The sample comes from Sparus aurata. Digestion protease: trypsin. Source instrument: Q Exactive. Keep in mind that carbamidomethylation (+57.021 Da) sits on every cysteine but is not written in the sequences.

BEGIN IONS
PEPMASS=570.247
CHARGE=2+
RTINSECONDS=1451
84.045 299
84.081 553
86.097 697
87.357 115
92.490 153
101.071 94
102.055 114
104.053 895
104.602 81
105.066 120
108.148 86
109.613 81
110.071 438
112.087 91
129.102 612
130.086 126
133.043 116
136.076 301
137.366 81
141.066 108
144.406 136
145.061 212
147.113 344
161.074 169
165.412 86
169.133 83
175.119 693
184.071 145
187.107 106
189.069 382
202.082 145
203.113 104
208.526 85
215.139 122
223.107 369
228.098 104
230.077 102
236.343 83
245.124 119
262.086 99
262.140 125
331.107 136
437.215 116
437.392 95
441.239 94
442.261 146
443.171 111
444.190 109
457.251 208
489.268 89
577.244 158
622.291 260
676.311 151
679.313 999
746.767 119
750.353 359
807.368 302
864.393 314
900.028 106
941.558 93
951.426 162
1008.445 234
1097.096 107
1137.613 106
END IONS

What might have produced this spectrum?
MGSGGAGGQFDR, probability 0.99

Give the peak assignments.
679.313: y6 | 104.053: M immonium | 175.119: y1 | 189.069: b2 | 750.353: y7 | 864.393: y9 | 807.368: y8 | 84.045: Q-NH3 immonium | 622.291: y5 | 1008.445: y11 | 161.074: a2 | 951.426: y10 | 184.071: int GSG-H2O | 202.082: int GSG | 437.215: y3 | 443.171: b6-H2O | 101.071: Q immonium | 112.087: R-NH3 immonium

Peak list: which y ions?
y1, y3, y5, y6, y7, y8, y9, y10 and y11.